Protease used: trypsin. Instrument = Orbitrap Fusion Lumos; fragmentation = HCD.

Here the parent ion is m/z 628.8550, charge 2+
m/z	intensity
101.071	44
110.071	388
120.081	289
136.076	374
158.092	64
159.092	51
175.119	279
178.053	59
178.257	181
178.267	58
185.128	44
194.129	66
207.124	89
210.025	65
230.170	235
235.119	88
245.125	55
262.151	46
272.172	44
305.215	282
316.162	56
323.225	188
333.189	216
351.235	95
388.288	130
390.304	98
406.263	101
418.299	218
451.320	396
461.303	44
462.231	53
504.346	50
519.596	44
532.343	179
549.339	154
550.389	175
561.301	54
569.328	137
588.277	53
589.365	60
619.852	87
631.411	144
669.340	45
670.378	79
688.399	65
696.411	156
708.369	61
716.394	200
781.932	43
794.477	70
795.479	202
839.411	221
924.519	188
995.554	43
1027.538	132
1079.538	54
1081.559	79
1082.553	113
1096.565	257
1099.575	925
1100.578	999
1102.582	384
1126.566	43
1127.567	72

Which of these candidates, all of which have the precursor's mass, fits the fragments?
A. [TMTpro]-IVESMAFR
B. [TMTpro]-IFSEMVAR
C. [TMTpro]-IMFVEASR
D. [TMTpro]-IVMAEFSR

Candidate C, [TMTpro]-IMFVEASR.

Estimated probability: 99%
Identified fragments: 175.12 = y1; 262.15 = y2; 333.19 = y3; 462.23 = y4; 561.30 = y5; 708.37 = y6; 839.41 = y7; 418.30 = b1; 549.34 = b2; 696.41 = b3; 795.48 = b4; 924.52 = b5; 995.55 = b6; 158.09 = y1-NH3; 245.13 = y2-NH3; 316.16 = y3-NH3; 390.30 = a1; 619.85 = parent-H2O²⁺; 120.08 = imm F; 305.22 = tag ion